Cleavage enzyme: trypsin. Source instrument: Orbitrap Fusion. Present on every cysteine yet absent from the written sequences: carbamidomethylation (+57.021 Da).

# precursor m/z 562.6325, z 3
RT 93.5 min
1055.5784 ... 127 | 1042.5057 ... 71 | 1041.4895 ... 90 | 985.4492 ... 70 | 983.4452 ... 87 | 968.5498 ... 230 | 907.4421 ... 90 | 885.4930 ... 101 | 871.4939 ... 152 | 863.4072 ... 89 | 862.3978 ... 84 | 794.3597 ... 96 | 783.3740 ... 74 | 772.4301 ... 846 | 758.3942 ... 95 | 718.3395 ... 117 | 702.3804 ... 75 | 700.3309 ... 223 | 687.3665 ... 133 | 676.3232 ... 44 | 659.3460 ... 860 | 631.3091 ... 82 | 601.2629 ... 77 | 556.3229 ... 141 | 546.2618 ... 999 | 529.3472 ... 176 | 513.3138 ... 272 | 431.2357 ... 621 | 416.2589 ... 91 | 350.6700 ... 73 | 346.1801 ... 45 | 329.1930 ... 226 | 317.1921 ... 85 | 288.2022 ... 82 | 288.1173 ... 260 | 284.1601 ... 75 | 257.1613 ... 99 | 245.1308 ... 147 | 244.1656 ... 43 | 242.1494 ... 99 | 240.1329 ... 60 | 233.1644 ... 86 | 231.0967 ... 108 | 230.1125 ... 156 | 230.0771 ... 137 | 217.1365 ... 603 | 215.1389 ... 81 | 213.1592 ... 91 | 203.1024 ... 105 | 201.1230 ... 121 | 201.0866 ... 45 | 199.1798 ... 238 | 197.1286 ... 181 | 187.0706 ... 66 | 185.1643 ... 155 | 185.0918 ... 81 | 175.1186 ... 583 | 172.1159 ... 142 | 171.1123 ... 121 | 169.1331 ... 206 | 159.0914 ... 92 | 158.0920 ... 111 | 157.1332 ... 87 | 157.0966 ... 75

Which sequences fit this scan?
MITEGVSPVLIDNAAR (almost certain)

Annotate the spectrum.
175.1186 → y1
317.1921 → y3
431.2357 → y4
546.2618 → y5
659.3460 → y6
772.4301 → y7
871.4939 → y8
968.5498 → y9
1055.5784 → y10
245.1308 → b2
346.1801 → b3
631.3091 → b6
718.3395 → b7
158.0920 → y1-NH3
700.3309 → b7-H2O
217.1365 → a2
157.0966 → int GV
169.1331 → int PV-CO
185.0918 → int SP
185.1643 → int VL-CO
187.0706 → int EG
197.1286 → int PV
203.1024 → int TE-CO
213.1592 → int VL
215.1389 → int IT
230.0771 → int DN
231.0967 → int TE
284.1601 → int VSP
288.1173 → int TEG

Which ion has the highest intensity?
The ion y5 accounts for m/z 546.2618: the last 5 residues (DNAAR), charge 1+.

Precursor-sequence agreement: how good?
The m/z calculates to 562.6345, so the error is -3.6 ppm.